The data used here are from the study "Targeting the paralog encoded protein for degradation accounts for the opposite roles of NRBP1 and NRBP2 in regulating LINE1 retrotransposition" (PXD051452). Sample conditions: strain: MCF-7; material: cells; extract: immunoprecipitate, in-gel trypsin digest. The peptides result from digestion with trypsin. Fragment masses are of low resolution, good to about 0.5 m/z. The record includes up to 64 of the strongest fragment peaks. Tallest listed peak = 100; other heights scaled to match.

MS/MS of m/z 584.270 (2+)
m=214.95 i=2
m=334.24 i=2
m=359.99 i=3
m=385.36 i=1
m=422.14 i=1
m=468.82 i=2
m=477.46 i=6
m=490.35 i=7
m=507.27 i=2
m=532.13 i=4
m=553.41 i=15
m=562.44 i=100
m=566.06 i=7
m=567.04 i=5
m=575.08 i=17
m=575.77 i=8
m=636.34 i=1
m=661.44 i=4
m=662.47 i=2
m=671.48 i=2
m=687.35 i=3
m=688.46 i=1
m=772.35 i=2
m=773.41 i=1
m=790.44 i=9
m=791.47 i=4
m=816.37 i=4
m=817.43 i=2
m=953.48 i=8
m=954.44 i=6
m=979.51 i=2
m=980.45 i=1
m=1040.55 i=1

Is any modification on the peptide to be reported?
Yes, the peptide is modified: an acetaldehyde adduct on the N-terminus.

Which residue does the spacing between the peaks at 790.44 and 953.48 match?
The residue mass of tyrosine (Y) is 163.06, which matches the gap of 163.04.

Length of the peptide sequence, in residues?
Its length is 9 residues.

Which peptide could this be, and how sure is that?
#1 [Delta:H(2)C(2)]-TSYEEFTHK | 0.85

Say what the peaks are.
  385.36 y3
  477.46 y7++
  507.27 b4
  575.08 prec-H2O++
  636.34 b5
  661.44 y5
  662.47 y5 iso1
  790.44 y6
  791.47 y6 iso1
  953.48 y7
  954.44 y7 iso1